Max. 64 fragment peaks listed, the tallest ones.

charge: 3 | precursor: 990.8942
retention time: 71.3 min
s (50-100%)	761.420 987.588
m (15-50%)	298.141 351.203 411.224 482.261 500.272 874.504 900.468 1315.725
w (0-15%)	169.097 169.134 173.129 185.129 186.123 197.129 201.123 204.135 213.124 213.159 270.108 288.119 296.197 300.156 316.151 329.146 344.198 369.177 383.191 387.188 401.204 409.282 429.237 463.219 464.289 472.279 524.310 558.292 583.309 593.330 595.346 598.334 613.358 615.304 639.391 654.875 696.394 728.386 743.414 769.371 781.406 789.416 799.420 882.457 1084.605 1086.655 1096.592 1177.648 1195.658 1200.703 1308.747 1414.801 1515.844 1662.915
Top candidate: LADTVLDATPVVIFTVDNVLLPAELFGK, near certain
PTMs: none | Calculated monoisotopic mass: 2969.6365 Da | Backbone bonds with an ion: 23 of 27 | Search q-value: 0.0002 | Measured neutral mass: 2969.661 Da | Order not fixed by the main ion series: L1-A2, P10-V11, P22-A23, G27-K28
Fragment ions: y2 = 204.135 | y3 = 351.203 | y4 = 464.289 | y5 = 593.330 | y7 = 761.420 | y8 = 874.504 | y9 = 987.588 | y10 = 1086.655 | y11 = 1200.703 | y12 = 1315.725 | y13 = 1414.801 | y14 = 1515.844 | y15 = 1662.915 | b2 = 185.129 | b3 = 300.156 | b4 = 401.204 | b5 = 500.272 | b6 = 613.358 | b7 = 728.386 | b8 = 799.420 | b9 = 900.468 | b11 = 1096.592 | b12 = 1195.658 | b13 = 1308.747 | y2-18 = 186.123 | y7-18 = 743.414 | b4-18 = 383.191 | b5-18 = 482.261 | b6-18 = 595.346 | b8-18 = 781.406 | b9-18 = 882.457 | b12-18 = 1177.648 | a5 = 472.279 | internal PA = 169.097 | internal PV-28 = 169.134 | internal TV-28 = 173.129 | internal PV = 197.129 | internal TV = 201.123 | internal VL = 213.159 | internal ADT-18 = 270.108 | internal ADT = 288.119 | internal PVV = 296.197 | internal PAE = 298.141 | internal DTV = 316.151 | internal VDN = 329.146 | internal ADTV = 387.188 | internal PVVI = 409.282 | internal LPAE = 411.224 | internal DTVL = 429.237 | internal FTVD = 463.219 | internal PAELF = 558.292

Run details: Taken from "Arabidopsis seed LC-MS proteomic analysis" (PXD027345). The sample was taken from Arabidopsis thaliana. The sample: strain: Columbia-0; material: germinating seeds; genotype: wild type; extract: total protein, chloroform/methanol precipitation, tryptic digest. The peptides come from proteins digested with trypsin. Fragmentation by HCD; spectra measured on Q Exactive HF.